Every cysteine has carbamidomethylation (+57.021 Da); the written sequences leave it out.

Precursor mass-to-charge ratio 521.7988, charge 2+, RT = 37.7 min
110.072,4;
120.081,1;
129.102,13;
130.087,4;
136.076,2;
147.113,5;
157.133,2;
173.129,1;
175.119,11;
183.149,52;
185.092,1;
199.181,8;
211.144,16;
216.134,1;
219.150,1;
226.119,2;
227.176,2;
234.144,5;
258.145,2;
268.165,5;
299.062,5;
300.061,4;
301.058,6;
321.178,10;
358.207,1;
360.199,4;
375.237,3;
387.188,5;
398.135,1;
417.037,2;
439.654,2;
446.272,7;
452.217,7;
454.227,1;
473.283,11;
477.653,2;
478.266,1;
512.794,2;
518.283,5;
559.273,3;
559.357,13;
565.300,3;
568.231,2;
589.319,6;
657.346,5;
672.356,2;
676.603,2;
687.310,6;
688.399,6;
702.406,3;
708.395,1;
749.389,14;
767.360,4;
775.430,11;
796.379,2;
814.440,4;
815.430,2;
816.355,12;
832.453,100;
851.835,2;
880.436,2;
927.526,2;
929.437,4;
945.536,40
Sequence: PLGSELASIR
ID confidence: 99%
Other contenders: none close
Modified residues: none
Monoisotopic mass: 1041.5819 Da
Precursor error: +1.1 ppm
Bonds covered: 8 of 9
Precursor neutral mass: 1041.583 Da
Matched peaks: 175.119 y1, 183.149 a2, 211.144 b2, 258.145 internal-LGS, 268.165 b3, 358.207 y3-NH3, 375.237 y3, 387.188 internal-LGSE, 446.272 y4, 512.794 p-H2O²⁺, 559.357 y5, 688.399 y6, 775.430 y7, 814.440 y8-H2O, 815.430 y8-NH3, 832.453 y8, 927.526 y9-H2O, 945.536 y9

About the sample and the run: The material is from Homo sapiens. Note that fragmentation was by HCD.